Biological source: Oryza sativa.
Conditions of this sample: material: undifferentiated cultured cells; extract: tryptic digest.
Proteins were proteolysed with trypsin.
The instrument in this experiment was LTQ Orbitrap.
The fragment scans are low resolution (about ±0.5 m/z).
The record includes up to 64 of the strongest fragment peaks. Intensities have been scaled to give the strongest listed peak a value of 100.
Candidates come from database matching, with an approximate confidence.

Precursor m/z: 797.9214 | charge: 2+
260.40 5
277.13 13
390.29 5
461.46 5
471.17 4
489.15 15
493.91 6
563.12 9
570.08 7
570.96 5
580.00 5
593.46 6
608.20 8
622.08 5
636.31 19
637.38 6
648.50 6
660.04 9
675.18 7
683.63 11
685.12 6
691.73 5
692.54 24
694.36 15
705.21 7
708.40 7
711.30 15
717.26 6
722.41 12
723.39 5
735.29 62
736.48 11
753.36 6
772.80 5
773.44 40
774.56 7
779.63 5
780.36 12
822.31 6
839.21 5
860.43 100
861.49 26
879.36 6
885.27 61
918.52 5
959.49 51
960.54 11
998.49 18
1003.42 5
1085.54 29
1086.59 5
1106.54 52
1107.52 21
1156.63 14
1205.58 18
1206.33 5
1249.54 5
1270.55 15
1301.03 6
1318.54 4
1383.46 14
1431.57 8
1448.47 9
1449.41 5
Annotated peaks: 860.43 [y8]; 735.29 [b6]; 1106.54 [y10]; 959.49 [y9]; 773.44 [y7]; 861.49 [y8 iso1]; 1107.52 [y10 iso1]; 636.31 [b5]; 1205.58 [y11]; 489.15 [b4]; 277.13 [b2]; 736.48 [b6 iso1]; 960.54 [y9 iso1]; 660.04 [y12++]; 774.56 [y7 iso1]; 637.38 [b5 iso1]; 822.31 [b7]; 717.26 [b6-H2O]; 390.29 [b3]
Top hit: FEIVFVSPTGEEIK
Probability: 0.99
Other contenders: none found
Monoisotopic mass: 1593.8290 Da
Precursor mass error: -0.5 ppm
Share of listed intensity explained: 52%
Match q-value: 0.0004
Measured neutral mass: 1593.828 Da
Order taken from the database: F1-E2, P8-K14